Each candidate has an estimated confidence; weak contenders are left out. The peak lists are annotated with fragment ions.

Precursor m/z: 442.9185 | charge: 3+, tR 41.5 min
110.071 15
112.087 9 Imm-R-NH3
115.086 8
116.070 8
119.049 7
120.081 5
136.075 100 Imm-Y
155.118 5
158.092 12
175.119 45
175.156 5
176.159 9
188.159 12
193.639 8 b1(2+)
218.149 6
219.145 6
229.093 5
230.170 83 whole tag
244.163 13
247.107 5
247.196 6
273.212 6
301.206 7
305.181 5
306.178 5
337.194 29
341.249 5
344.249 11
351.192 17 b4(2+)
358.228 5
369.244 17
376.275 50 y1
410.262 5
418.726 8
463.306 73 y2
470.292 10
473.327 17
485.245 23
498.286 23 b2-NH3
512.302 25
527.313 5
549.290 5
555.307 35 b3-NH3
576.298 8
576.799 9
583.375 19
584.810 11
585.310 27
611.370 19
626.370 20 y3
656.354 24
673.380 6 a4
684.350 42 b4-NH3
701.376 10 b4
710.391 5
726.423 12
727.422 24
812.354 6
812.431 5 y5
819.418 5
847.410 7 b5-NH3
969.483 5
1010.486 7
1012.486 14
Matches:
- [TMT6plex]-REGEYSK[TMT6plex] | near certain
Modifications: a TMT 6/10/11-plex tag on the N-terminus and a TMT 6/10/11-plex tag on K7; Formula: C52[13C]8H97N13[15N]2O18; Calculated mass: 1325.7345 Da; Explained intensity: 47%; Bonds covered: 5 of 6; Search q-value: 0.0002; From protein: Large ribosomal subunit protein uL14m (MRPL14, Q6P1L8); Species: Homo sapiens; Order not shown by the fragments: G3-E4

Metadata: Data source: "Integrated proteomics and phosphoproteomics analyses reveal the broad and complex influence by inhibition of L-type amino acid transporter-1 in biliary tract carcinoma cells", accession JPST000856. The sample was prepared from Homo sapiens. The sample: strain: KKU-213; material: biliary tract cancer cells; extract: whole proteome. Peptides were produced with trypsin as the protease. Recorded on Q Exactive.